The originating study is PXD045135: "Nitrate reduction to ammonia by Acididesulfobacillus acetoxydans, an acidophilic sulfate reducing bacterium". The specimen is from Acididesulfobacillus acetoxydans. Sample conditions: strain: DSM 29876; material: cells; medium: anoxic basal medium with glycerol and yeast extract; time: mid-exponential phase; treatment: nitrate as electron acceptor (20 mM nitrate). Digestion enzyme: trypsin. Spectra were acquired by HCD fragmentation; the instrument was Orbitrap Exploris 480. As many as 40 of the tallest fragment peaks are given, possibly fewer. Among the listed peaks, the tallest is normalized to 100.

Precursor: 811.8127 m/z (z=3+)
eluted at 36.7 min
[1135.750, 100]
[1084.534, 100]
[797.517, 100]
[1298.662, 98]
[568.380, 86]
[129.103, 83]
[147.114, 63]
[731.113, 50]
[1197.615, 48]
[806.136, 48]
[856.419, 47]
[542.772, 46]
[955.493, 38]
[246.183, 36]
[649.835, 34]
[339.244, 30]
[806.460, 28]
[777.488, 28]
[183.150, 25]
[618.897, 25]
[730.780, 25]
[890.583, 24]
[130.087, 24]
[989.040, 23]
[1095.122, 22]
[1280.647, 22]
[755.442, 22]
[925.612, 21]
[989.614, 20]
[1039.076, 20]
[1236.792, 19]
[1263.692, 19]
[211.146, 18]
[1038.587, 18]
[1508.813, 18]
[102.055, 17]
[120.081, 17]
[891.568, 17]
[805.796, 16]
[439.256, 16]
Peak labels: 1135.750 (y10), 1084.534 (b10), 797.517 (y7), 1298.662 (b12), 568.380 (y10(2+)), 129.103 (y1-H2O), 147.114 (y1), 731.113 (y19(3+) M+1), 1197.615 (b11), 806.136 (precursor-NH3(3+)), 856.419 (b8), 542.772 (b10(2+)), 955.493 (b9), 246.183 (y2), 649.835 (b12(2+)), 339.244 (internal PLK), 183.150 (internal PL-CO), 618.897 (y11(2+)), 730.780 (y19(3+)), 130.087 (y1-NH3), 1280.647 (b12-H2O), 925.612 (y8), 1236.792 (y11), 211.146 (internal PL), 1508.813 (b14), 102.055 (immonium E), 805.796 (precursor-H2O(3+)), 439.256 (internal PLEV)
Matches: {"AGDLRVEDVELTPLKPLEVLVK": "90%"}
Theoretical neutral mass: 2432.3890 Da | Share of listed intensity explained: 83% | Source protein: Alcohol dehydrogenase GroES-like domain protein (DEACI_1496, A0A8S0VWG3) | Protein positions: 9-30 | Species: Acididesulfobacillus acetoxydans | Stretches of unproven order: A1-D3, L4-D8, P13-L14, P16-L20